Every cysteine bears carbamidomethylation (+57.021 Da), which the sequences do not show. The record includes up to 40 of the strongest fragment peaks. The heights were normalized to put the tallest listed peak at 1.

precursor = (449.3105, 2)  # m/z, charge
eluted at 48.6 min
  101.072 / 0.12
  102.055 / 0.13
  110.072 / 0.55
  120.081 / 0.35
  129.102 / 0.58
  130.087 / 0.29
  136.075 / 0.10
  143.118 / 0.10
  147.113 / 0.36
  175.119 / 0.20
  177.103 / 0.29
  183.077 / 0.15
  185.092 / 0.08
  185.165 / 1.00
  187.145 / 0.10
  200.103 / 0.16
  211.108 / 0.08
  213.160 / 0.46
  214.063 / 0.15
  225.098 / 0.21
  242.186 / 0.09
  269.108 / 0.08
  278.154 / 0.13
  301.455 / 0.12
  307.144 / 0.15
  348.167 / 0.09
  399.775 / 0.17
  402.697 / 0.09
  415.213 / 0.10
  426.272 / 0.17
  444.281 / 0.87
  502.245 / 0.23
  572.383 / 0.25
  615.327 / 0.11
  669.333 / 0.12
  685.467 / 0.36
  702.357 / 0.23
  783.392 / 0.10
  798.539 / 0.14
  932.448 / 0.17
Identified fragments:
y(1) +K	147.113
y(4) +PSI	444.281
y(6) +IK	685.467
y(7) +L	798.539
y(7)++	399.775
b(2) +VL	213.160
y(1)-H2O	129.102
y(1)-NH3	130.087
y(2)-H2O	242.186
y(4)-H2O	426.272
a(2)	185.165
int. PS	185.092
Proposed peptide: VLIKPSIK
ID confidence: secure
Mods: none
Formula: C43H80N10O10
Monoisotopic mass: 896.6059 Da
Share of listed intensity explained: 49%
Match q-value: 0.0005
Measured neutral mass: 896.606 Da

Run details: Origin (species): Sus scrofa domesticus. Protease: trypsin. Which instrument and fragmentation? Q Exactive HF and HCD.